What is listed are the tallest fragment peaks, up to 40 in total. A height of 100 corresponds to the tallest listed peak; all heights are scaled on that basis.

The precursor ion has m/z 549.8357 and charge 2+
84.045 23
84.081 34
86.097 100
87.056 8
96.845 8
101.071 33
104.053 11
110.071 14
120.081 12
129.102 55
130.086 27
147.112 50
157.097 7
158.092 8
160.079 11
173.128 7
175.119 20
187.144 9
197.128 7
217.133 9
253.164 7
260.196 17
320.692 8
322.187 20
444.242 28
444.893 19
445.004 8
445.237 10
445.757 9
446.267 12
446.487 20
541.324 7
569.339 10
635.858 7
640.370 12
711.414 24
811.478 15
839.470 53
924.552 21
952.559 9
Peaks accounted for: 84.045 = imm. E-H2O; 84.081 = imm. K-NH3; 86.097 = imm. L/I; 101.071 = imm. Q; 129.102 = y1-H2O; 130.086 = y1-NH3; 147.112 = y1; 253.164 = b2-NH3; 260.196 = y2; 320.692 = b6(2+); 541.324 = parent-NH3(2+); 569.339 = b5; 640.370 = b6; 711.414 = b7; 811.478 = a8; 839.470 = b8; 952.559 = b9
Likeliest peptide: LRGLEAAQIK [near certain, 99%]
Elemental formula: C48H87N15O14; Calculated mass: 1097.6557 Da; Explained intensity: 63%; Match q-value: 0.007; From protein: Nuclear mitotic apparatus protein 1 (NUMA1, Q14980); Organism: Homo sapiens; Neutral mass: 1097.657 Da; Order not fixed by the main ion series: L1-E5

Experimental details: Derived from Homo sapiens. Sample conditions: strain: 786-O; material: cell lysate immunoprecipitate; health: clear cell renal cell carcinoma; treatment: MG132; time: 6 h; extract: anti-WRNIP1 immunoprecipitation. The digest was prepared with trypsin. Instrument: Q Exactive HF, HCD.